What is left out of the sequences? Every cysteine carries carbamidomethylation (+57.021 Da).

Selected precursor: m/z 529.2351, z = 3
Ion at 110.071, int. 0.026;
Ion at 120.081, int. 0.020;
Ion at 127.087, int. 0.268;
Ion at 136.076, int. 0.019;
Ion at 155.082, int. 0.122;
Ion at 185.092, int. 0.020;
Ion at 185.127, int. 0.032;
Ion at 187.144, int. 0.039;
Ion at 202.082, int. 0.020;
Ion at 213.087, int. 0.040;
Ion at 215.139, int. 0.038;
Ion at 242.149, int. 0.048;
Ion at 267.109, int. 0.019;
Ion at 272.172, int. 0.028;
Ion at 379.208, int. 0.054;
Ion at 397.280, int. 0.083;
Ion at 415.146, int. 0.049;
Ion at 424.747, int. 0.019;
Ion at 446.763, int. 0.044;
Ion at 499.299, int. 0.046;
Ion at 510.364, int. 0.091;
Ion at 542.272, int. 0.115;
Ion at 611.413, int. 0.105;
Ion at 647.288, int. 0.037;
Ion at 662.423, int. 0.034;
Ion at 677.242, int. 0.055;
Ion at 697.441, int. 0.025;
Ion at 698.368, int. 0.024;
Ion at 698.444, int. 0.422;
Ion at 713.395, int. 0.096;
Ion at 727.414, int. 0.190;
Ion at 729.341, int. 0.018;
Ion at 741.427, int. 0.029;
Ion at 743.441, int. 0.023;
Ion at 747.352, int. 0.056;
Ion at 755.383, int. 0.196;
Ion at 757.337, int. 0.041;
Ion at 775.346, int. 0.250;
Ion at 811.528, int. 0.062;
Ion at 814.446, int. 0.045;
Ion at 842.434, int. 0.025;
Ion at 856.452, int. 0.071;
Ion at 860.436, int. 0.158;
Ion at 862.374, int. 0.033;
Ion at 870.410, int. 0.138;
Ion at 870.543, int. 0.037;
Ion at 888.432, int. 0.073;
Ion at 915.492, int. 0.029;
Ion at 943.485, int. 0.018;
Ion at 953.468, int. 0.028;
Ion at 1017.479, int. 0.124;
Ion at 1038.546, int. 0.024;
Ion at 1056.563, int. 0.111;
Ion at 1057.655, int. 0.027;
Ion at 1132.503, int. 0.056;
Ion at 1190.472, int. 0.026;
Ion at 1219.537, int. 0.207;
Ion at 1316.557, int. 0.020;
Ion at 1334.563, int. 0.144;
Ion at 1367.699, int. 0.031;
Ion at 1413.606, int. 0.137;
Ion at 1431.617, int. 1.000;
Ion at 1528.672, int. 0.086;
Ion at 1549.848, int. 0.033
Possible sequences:
1. GPPDSDFDGGVYHGR[+10.0083] (confidence 99%)
Modified residues: a heavy SILAC label on R15 | Elemental formula: C62[13C]6H94N16[15N]4O24 | Calculated mass: 1584.6833 Da | Precursor mass error: +0.1 ppm | Explained intensity: 54% | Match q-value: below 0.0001 | Protein: Ubiquitin-conjugating enzyme E2 J1 (UBE2J1, Q9Y385) | Residues: 47-61 | Organism: Homo sapiens | Observed mass: 1584.683 Da | Order not shown by the fragments: G10-V11
Peaks accounted for: 185.13 y1, 242.15 y2, 379.21 y3, 542.27 y4, 698.37 y6, 755.38 y7, 870.41 y8, 1017.48 y9, 1132.50 y10, 1219.54 y11, 1334.56 y12, 1431.62 y13, 1528.67 y14, 155.08 b2, 1316.56 y12-H2O, 1413.61 y13-H2O, 127.09 a2, 185.09 PD-CO internal, 213.09 PD internal, 415.15 PDSD internal, 677.24 PDSDFD internal, 110.07 immonium H, 120.08 immonium F, 136.08 immonium Y

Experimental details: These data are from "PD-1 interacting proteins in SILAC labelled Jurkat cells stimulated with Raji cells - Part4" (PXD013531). Derived from Homo sapiens. Conditions of this sample: strain: Jurkat T cells with heavy-labelled Raji B cells; material: PD-1-OST affinity-purified complexes from cell lysate; extract: Strep-Tactin affinity purification. enzyme=trypsin. Source instrument: Orbitrap Fusion Lumos. The peak lists were processed by MaxQuant, which moves fragments of known charge to their 1+ m/z.